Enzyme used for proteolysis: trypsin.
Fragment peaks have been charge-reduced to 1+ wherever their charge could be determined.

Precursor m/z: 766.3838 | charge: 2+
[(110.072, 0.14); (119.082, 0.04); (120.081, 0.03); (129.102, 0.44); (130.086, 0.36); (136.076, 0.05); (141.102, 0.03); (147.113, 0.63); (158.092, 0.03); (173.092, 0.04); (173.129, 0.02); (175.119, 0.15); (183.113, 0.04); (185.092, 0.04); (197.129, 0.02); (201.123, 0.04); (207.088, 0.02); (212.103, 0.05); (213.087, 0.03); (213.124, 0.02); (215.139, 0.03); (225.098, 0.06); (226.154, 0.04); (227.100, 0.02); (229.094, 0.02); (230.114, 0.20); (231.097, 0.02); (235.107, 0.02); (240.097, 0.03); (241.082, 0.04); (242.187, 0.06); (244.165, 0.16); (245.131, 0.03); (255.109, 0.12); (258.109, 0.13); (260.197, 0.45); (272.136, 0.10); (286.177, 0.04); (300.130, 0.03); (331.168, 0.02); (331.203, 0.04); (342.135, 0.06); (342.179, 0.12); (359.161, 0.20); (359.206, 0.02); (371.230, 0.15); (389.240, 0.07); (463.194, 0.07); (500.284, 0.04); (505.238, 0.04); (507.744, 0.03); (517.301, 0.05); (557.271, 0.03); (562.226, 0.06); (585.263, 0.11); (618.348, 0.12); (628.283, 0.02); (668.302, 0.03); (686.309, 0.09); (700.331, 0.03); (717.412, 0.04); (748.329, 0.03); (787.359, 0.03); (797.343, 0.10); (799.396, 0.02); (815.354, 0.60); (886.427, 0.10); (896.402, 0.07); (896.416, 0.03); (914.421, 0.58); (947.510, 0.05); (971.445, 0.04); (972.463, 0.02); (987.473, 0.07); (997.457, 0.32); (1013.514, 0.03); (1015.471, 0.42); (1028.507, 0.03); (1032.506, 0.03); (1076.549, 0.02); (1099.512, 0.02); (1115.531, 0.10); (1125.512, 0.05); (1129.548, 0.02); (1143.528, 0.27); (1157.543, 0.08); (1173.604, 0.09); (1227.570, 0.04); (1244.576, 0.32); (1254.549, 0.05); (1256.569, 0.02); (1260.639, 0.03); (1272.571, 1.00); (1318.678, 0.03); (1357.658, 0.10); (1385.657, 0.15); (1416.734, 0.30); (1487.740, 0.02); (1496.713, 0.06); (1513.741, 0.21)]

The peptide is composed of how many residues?
13 residues long.

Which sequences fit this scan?
#1 DRSPETEVTQEIK, probability 99%

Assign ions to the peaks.
129.102 = y1-H2O, 130.086 = y1-NH3, 147.113 = y1, 173.129 = int. VT-CO, 183.113 = int. VT-H2O, 185.092 = int. SP, 201.123 = int. VT, 212.103 = int. TQ-H2O, 213.087 = int. ET-H2O, 230.114 = int. TQ, 231.097 = int. ET, 240.097 = int. QE-H2O, 242.187 = y2-H2O, 255.109 = b2-NH3, 258.109 = int. QE, 260.197 = y2, 272.136 = b2, 371.230 = y3-H2O, 389.240 = y3, 517.301 = y4, 557.271 = a5, 585.263 = b5, 618.348 = y5, 668.302 = b6-H2O, 686.309 = b6, 717.412 = y6, 787.359 = a7, 797.343 = b7-H2O, 815.354 = b7, 886.427 = a8, 896.416 = b8-H2O, 914.421 = b8, 947.510 = y8, 987.473 = a9, 997.457 = b9-H2O, 1015.471 = b9, 1076.549 = y9, 1115.531 = a10, 1125.512 = b10-H2O, 1143.528 = b10, 1173.604 = y10, 1244.576 = a11, 1260.639 = y11, 1272.571 = b11, 1357.658 = a12, 1385.657 = b12, 1416.734 = y12

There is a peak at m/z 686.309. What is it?
The ion at m/z 686.309 is b6, corresponding to the first 6 residues (DRSPET), charge 1+.

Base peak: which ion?
At m/z 1272.571: b11, corresponding to the first 11 residues (DRSPETEVTQE), charge 1+.